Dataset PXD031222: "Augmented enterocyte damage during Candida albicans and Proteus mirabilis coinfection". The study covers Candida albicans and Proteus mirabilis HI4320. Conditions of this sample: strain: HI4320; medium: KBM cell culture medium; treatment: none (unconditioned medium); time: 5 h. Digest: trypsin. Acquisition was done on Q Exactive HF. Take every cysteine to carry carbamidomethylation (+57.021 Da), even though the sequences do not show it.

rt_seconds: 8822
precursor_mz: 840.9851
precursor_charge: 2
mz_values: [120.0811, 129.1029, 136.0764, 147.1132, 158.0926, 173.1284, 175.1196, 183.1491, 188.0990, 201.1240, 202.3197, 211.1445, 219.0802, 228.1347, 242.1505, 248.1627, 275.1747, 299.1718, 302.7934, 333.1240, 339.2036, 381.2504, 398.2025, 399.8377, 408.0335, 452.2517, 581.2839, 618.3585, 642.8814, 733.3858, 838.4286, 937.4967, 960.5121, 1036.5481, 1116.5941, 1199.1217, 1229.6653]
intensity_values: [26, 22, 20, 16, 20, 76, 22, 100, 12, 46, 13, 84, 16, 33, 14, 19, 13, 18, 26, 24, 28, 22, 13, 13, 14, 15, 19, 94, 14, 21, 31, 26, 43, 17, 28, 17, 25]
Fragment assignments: 175.1196 (y_1); 618.3585 (y_6); 733.3858 (y_7); 452.2517 (y_9(2+)); 960.5121 (y_10); 1116.5941 (y_12); 242.1505 (b_3); 339.2036 (b_4); 158.0926 (y_1-NH3); 228.1347 (internal GGI); 381.2504 (internal PIIG)
Interpretation: GALPIIGVGGIDSLTAAR
Chance of being right: 99%
Other candidates: none
Elemental formula: C74H129N21O23 | Mass error: -0.8 ppm | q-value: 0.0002 | Measured neutral mass: 1679.956 Da